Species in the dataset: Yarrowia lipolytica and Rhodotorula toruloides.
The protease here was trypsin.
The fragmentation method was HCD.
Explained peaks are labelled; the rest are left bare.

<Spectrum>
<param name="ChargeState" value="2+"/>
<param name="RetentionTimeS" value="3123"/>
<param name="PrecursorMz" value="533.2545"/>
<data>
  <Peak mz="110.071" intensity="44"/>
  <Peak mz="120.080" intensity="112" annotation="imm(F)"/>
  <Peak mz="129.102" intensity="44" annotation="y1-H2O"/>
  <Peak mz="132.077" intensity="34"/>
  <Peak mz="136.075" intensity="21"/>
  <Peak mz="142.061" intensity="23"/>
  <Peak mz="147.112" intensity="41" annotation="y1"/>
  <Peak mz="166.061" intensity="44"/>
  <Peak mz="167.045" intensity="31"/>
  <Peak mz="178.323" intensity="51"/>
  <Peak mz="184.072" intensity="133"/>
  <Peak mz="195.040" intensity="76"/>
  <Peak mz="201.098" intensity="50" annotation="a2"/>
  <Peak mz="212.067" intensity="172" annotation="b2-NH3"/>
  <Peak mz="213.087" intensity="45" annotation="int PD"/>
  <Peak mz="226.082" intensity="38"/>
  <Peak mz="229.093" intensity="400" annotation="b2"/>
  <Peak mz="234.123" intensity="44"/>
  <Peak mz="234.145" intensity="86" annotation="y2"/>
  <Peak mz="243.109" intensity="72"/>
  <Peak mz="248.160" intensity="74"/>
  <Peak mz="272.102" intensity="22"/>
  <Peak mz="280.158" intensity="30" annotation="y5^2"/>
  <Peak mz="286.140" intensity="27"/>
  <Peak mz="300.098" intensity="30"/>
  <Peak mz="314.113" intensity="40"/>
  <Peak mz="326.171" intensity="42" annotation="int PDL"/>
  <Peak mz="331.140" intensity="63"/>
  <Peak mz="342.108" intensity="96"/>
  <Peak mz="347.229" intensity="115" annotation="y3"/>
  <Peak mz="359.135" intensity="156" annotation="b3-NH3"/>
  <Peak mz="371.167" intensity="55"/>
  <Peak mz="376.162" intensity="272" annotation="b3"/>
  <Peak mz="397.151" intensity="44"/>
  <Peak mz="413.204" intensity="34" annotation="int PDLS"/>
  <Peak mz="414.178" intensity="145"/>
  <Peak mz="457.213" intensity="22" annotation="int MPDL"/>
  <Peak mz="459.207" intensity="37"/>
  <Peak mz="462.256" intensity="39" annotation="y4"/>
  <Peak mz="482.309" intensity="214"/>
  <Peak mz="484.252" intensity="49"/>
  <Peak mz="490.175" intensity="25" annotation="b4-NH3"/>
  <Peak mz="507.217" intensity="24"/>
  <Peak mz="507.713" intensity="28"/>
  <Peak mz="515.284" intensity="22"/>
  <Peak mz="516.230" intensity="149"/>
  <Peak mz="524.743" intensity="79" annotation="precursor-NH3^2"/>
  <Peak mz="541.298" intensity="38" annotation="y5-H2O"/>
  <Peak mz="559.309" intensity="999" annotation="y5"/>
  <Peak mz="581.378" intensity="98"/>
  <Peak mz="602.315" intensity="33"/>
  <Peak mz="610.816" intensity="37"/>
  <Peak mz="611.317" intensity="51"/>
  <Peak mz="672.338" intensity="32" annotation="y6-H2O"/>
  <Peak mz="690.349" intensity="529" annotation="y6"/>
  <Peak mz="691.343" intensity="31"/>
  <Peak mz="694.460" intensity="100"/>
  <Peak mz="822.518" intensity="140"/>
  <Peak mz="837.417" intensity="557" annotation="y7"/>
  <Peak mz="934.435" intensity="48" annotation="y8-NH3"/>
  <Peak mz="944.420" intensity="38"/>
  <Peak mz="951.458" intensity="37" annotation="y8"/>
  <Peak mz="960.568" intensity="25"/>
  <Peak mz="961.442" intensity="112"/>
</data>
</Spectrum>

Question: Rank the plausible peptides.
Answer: NNFMPDLSK
How sure: confident
Alternative assignments: none
Likely co-fragmented peptide: NQQLVPLPR, 2+, precursor 532.81. Ions: 243.11 b2, 371.17 b3, 482.31 y4, 484.25 b4, 581.38 y5, 694.46 y6, 822.52 y7